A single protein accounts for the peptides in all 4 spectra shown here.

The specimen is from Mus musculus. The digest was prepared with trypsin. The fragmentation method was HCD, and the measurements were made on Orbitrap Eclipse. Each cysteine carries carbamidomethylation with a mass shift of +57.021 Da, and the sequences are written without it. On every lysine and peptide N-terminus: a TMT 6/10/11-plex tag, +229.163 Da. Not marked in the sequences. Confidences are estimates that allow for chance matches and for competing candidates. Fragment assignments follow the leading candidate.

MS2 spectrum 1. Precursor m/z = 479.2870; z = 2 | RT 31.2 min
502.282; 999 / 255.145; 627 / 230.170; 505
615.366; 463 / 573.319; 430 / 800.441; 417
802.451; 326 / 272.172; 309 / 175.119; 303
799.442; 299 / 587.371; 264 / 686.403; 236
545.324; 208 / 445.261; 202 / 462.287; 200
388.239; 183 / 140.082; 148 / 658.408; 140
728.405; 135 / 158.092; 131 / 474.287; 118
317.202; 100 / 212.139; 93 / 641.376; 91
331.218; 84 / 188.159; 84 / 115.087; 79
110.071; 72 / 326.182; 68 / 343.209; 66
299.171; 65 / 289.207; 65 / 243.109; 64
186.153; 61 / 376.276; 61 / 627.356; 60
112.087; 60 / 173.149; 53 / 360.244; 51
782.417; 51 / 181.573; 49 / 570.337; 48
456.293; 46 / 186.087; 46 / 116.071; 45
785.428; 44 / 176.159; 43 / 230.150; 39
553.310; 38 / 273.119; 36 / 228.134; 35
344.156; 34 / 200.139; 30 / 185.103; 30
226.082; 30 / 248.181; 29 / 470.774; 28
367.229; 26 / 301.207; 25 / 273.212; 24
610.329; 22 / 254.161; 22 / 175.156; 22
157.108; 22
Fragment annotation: 175.119 [y(1) +R] | 272.172 [y(2) +P] | 343.209 [y(3) +A] | 456.293 [y(4) +L] | 570.337 [y(5) +N] | 641.376 [y(6) +A] | 317.202 [b(1) +S] | 388.239 [b(2) +A] | 502.282 [b(3) +N] | 615.366 [b(4) +L] | 686.403 [b(5) +A] | 157.108 [y(1)-H2O] | 158.092 [y(1)-NH3] | 254.161 [y(2)-H2O] | 255.145 [y(2)-NH3] | 326.182 [y(3)-NH3] | 553.310 [y(5)-NH3] | 289.207 [a(1)] | 360.244 [a(2)] | 474.287 [a(3)] | 587.371 [a(4)] | 658.408 [a(5)] | 470.774 [prec-NH3++] | 186.087 [internal AN] | 200.139 [internal NL-CO] | 228.134 [internal NL] | 299.171 [internal ANL] | 112.087 [Imm-R-NH3] | 230.170 [whole tag]
ID: SANLAPR
Confidence: 99%

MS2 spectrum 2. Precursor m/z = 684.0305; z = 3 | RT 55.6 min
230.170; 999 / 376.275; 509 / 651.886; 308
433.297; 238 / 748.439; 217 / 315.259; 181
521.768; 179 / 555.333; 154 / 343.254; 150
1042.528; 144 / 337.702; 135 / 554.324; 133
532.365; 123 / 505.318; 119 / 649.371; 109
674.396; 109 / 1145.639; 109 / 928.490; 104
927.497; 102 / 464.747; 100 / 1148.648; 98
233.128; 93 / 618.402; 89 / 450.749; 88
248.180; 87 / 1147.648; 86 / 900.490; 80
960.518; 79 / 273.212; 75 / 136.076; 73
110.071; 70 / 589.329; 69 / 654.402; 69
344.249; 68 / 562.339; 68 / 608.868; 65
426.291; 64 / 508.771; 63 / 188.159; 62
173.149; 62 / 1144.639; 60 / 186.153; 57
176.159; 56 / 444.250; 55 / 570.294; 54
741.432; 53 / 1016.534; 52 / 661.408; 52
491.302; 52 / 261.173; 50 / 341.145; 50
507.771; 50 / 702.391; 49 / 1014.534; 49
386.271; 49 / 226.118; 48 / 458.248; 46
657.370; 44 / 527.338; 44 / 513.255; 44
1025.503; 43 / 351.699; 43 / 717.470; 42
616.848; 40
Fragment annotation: 376.275 [y(1) +K] | 433.297 [y(2) +G] | 532.365 [y(3) +V] | 661.408 [y(4) +E] | 748.439 [y(5) +S] | 386.271 [b(1) +R] | 702.391 [b(4) +GQM] | 351.699 [b(4)++] | 928.490 [b(6) +PE] | 464.747 [b(6)++] | 1042.528 [b(7) +N] | 521.768 [b(7)++] | 570.294 [b(8)++ +P] | 554.324 [b(3)-NH3] | 1025.503 [b(7)-NH3] | 513.255 [b(7)-NH3++] | 674.396 [a(4)] | 900.490 [a(6)] | 1014.534 [a(7)] | 341.145 [internal PEN] | 136.076 [Imm-Y] | 230.170 [whole tag]
ID: RGQMPENPYSEVGK
Confidence: 99%

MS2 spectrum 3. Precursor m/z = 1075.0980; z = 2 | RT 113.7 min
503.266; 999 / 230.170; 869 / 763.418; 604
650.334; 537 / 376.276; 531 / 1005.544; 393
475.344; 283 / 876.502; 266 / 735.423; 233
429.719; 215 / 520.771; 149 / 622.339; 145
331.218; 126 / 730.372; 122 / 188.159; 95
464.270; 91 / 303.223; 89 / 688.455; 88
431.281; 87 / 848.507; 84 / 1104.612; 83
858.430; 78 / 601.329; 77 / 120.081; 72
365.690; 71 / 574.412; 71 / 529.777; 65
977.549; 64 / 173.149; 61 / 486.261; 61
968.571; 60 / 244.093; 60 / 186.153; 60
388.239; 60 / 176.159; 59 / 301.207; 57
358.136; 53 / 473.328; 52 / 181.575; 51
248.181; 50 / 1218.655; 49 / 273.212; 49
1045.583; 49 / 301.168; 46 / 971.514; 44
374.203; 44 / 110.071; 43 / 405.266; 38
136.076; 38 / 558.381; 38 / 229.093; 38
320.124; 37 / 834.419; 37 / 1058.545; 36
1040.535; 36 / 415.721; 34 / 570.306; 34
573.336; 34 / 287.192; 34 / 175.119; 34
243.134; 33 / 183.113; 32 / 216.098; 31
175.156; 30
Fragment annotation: 376.276 [y(1) +K] | 475.344 [y(2) +V] | 574.412 [y(3) +V] | 688.455 [y(4) +N] | 1045.583 [y(7) +NNE] | 331.218 [b(1) +T] | 388.239 [b(2) +G] | 503.266 [b(3) +D] | 650.334 [b(4) +F] | 763.418 [b(5) +L] | 876.502 [b(6) +I] | 1005.544 [b(7) +E] | 1104.612 [b(8) +V] | 1218.655 [b(9) +N] | 303.223 [a(1)] | 622.339 [a(4)] | 735.423 [a(5)] | 848.507 [a(6)] | 977.549 [a(7)] | 216.098 [internal NE-CO] | 229.093 [internal NN] | 243.134 [internal IE] | 244.093 [internal NE] | 320.124 [internal GDF] | 358.136 [internal NNE] | 120.081 [Imm-F] | 230.170 [whole tag]
ID: TGDFLIEVNNENVVK
Confidence: 99%
Looks chimeric with: AYHEQLSVAEITNACFEPANQM[Oxidation]VK (3+), giving 464.270 [b(2)] | 601.329 [b(3)] | 730.372 [b(4)] | 858.430 [b(5)] | 971.514 [b(6)] | 1058.545 [b(7)]

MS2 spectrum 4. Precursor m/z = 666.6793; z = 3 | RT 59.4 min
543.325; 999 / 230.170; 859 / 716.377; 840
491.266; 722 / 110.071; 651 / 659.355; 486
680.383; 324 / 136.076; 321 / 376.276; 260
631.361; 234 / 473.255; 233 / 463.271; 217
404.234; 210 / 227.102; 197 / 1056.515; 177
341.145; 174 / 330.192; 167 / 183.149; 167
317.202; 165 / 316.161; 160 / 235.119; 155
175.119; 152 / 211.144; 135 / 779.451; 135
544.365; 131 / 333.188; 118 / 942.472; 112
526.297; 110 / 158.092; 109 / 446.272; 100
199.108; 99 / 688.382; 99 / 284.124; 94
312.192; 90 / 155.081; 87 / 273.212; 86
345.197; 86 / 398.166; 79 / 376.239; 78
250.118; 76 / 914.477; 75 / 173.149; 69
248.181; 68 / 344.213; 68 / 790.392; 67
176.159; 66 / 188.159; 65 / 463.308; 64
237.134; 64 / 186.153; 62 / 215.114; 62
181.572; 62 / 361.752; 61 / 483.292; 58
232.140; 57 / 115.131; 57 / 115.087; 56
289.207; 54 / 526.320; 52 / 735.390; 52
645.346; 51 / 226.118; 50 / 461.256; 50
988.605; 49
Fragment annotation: 175.119 [y(1) +R] | 232.140 [y(2) +G] | 333.188 [y(3) +T] | 446.272 [y(4) +L] | 543.325 [y(5) +P] | 680.383 [y(6) +H] | 779.451 [y(7) +V] | 317.202 [b(1) +S] | 404.234 [b(2) +S] | 491.266 [b(3) +S] | 659.355 [b(5) +PA] | 716.377 [b(6) +G] | 942.472 [b(8) +PE] | 1056.515 [b(9) +N] | 158.092 [y(1)-NH3] | 215.114 [y(2)-NH3] | 316.161 [y(3)-NH3] | 526.297 [y(5)-NH3] | 473.255 [b(3)-H2O] | 289.207 [a(1)] | 376.239 [a(2)] | 463.271 [a(3)] | 631.361 [a(5)] | 688.382 [a(6)] | 914.477 [a(8)] | 155.081 [internal GP] | 183.149 [internal PL-CO] | 199.108 [internal PE-CO] | 211.144 [internal PL] | 226.118 [internal PAG] | 227.102 [internal PE] | 235.119 [internal HP] | 237.134 [internal VH] | 284.124 [internal GPE] | 312.192 [internal PLT] | 341.145 [internal PEN] | 398.166 [internal GPEN] | 110.071 [Imm-H] | 136.076 [Imm-Y] | 230.170 [whole tag]
ID: SSSPAGPENYVHPLTGR
Confidence: 99%

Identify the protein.
SH3 and multiple ankyrin repeat domains protein 2 (Shank2, Q80Z38).

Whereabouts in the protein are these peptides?
TGDFLIEVNNENVVK (302-316), RGQMPENPYSEVGK (607-620), SSSPAGPENYVHPLTGR (817-833), SANLAPR (1279-1285).

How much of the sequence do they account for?
4%, that is 53 of 1476 residues.